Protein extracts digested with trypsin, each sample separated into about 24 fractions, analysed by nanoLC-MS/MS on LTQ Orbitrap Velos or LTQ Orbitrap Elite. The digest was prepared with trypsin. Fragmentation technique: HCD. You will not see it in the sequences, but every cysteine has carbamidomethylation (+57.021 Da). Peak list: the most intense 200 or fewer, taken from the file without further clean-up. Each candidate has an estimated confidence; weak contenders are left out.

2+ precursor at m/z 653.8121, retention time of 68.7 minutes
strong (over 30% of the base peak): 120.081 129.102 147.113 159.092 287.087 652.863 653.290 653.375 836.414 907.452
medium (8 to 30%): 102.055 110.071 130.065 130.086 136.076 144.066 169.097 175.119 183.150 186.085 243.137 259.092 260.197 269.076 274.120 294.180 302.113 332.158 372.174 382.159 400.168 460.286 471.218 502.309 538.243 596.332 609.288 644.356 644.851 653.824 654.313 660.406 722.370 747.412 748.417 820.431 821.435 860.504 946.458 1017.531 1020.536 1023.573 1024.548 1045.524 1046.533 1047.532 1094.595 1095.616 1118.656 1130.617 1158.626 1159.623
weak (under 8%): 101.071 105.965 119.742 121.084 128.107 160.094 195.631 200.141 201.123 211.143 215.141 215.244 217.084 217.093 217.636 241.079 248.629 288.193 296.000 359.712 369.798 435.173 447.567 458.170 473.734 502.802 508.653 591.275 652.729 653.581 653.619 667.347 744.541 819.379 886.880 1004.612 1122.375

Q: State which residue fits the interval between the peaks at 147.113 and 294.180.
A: The difference is 147.067, which corresponds to phenylalanine (F), residue mass 147.068.

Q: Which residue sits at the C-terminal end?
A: Lysine, symbol K.

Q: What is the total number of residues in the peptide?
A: 11 residues.

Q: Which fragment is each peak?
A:
147.11 → y1
294.18 → y2
609.29 → y5
722.37 → y6
836.41 → y7
907.45 → y8
1020.54 → y9
287.09 → b2
400.17 → b3
129.10 → y1-H2O
130.09 → y1-NH3
591.28 → y5-H2O
269.08 → b2-H2O
382.16 → b3-H2O
144.07 → a1
259.09 → a2
372.17 → a3
186.09 → internal AN
102.06 → E immonium
120.08 → F immonium
121.08 → F immonium M+1

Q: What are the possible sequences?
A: {"[Acetyl]-EDIANLADEFK": "99%"}

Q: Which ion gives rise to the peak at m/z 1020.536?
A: Peak m/z 1020.536 -> y9: the last 9 residues (IANLADEFK), charge 1+.

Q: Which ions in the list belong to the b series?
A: b2 and b3.